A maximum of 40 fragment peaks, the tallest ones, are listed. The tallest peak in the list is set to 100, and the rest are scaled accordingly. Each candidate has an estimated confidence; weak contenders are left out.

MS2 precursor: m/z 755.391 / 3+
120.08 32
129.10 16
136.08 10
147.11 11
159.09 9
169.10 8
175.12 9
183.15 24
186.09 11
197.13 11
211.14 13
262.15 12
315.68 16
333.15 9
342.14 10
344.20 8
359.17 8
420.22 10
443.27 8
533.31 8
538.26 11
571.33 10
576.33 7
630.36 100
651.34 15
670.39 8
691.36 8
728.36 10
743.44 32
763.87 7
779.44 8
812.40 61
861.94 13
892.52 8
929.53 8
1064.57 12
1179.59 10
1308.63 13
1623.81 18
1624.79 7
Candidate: AGVPVFVYSGDQDSVIPLTGSR
How sure: probable, 90%
Lower-ranked matches: n/a
PTMs: none; Calculated mass: 2263.1485 Da; From protein: Serine carboxypeptidase-like 46 (SCPL46, Q8VY01); Protein positions: 369-390; Residues the ladder does not order: A1-F6, Y8-D13, S14-V15, T19-G20
Marked peaks: 120.08: F immonium, 136.08: Y immonium, 175.12: y1, 183.15: internal IP-28, 197.13: internal VP, 211.14: internal IP, 262.15: y2, 315.68: y6(2+), 344.20: internal PVF, 420.22: y4, 443.27: internal VPVF, 533.31: y5, 571.33: b6, 630.36: y6, 670.39: b7, 743.44: y7, 929.53: y9
Likely interfering peptide: NPFGQVPAFEDGDLKLFESR, charge 3, m/z 756.04; its peaks: 359.17: b3, 538.26: y4, 651.34: y5, 779.44: y6, 892.52: y7, 1064.57: y9, 1308.63: y11

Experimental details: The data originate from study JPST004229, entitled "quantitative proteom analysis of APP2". The sample analysed here came from Arabidopsis thaliana. Proteins were digested with trypsin. Spectra were recorded on Orbitrap Exploris 480 using HCD fragmentation.